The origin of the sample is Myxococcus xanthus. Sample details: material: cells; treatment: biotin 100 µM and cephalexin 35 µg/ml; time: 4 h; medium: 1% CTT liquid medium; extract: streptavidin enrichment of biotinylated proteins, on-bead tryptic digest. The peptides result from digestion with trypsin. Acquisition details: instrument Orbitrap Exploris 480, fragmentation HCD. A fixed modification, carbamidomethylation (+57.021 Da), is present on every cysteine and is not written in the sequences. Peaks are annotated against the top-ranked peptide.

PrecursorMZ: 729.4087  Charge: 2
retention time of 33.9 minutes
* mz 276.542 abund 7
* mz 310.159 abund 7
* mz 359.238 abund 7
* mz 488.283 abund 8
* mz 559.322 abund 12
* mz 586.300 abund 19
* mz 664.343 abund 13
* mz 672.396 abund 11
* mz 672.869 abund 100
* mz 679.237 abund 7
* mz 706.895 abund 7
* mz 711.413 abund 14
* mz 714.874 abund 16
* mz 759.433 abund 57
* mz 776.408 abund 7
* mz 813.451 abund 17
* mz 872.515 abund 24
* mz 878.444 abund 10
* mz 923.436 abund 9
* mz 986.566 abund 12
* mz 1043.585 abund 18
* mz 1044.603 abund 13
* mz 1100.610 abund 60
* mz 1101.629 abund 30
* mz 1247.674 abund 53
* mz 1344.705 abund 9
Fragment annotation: y(3) +LAR (359.238); y(4) +E (488.283); y(5) +A (559.322); y(6) +L (672.396); y(7) +S (759.433); y(8) +L (872.515); y(9) +N (986.566); y(10) +G (1043.585); y(11) +G (1100.610); y(12) +F (1247.674); y(13) +P (1344.705); y(13)²⁺ (672.869); b(6) (586.300); y(13)-NH3²⁺ (664.343)
Proposed peptides:
#1 LPFGGNLSLAELAR (prob. 0.99)
PTMs: none
Elemental formula: C66H108N18O19
Precursor mass error: -0.7 ppm
Share of listed intensity explained: 74%
Bond coverage: 11 of 13
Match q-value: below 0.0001
Stretches of unproven order: L12-R14